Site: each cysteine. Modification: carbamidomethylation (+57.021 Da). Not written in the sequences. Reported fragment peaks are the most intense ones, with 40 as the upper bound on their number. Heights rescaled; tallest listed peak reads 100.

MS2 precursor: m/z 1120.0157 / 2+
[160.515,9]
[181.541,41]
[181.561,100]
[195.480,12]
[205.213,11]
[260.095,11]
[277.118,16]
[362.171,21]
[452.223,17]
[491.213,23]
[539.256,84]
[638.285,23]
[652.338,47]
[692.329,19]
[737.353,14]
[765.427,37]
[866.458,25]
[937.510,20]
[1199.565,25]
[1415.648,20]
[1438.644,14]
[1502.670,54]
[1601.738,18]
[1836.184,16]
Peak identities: 452.223 = y3 +YNR, 539.256 = y4 +S, 652.338 = y5 +L, 765.427 = y6 +L, 866.458 = y7 +T, 937.510 = y8 +A, 1199.565 = y10 +DM[+15.9949], 1415.648 = y12 +SE, 1502.670 = y13 +S, 1601.738 = y14 +V, 362.171 = b3 +VFD, 638.285 = b5 +FE, 737.353 = b6 +V, 277.118 = internal-FE, 491.213 = internal-DFEV
Sequence: VFDFEVSSEDM[+15.9949]ATLLSYNR (confidence 0.98)
Modifications: oxidation on M11
Elemental formula: C98H147N23O35S
Precursor mass error: +0.8 ppm
Explained intensity: 65%
Cleavages seen: 11 of 18
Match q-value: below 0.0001
Taxon: Mus musculus
Measured neutral mass: 2238.017 Da
Order not shown by the fragments: V1-D3, F4-E5, S8-E9, D10-M11, Y17-R19

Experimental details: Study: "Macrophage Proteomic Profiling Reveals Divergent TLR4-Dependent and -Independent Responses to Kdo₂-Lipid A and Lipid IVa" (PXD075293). Source organism: Mus musculus. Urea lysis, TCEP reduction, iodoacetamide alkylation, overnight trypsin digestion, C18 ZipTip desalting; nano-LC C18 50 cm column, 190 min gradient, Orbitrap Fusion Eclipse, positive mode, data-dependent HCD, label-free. The sample: strain: immortalized bone-marrow-derived macrophages (iBMDM); material: cells; genotype: wild type; treatment: Pam3CSK4 priming then transfected Kdo2-lipid A (double stimulation); time: 6 h priming then 24 h transfection. The proteins underwent trypsin digestion. Fragmented by HCD.